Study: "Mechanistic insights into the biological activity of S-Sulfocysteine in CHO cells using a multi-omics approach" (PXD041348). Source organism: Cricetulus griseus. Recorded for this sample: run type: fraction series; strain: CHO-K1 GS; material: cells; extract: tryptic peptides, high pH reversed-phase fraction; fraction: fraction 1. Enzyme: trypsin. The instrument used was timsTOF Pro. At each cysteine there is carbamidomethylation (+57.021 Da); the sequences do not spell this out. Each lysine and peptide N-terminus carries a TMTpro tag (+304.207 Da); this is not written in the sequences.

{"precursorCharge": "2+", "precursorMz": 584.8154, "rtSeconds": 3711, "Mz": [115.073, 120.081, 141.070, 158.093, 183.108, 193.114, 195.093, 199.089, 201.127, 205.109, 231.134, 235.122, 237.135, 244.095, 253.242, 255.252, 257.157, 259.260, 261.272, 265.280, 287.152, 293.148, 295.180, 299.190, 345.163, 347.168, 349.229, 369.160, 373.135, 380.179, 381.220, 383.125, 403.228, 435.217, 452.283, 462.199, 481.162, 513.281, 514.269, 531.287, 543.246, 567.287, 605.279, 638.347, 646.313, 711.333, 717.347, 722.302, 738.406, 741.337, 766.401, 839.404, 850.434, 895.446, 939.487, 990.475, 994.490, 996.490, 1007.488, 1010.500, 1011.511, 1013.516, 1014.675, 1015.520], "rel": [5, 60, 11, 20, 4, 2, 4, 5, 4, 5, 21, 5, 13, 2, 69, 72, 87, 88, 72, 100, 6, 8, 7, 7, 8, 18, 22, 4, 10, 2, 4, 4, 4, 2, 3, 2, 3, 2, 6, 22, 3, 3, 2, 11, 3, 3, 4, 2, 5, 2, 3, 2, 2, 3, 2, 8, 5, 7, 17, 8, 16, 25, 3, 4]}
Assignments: [(403.228, "y3+ +EVR"), (531.287, "y4+ +Q"), (646.313, "y5+ +D"), (717.347, "y6+ +A"), (452.283, "b1+ +F"), (638.347, "b3+ +AD"), (766.401, "b4+ +Q"), (895.446, "b5+ +E"), (158.093, "y1-NH3+"), (257.157, "y2-NH3+"), (513.281, "y4-H2O+"), (738.406, "a4+"), (373.135, "internal-DQE"), (120.081, "imm. F")]
Proposed sequence: FADQEVR - 0.98
Modifications: only the fixed ones | Formula: C45[13C]7H82N12[15N]2O16 | Share of listed intensity explained: 25% | Cleavages seen: 5 of 6 | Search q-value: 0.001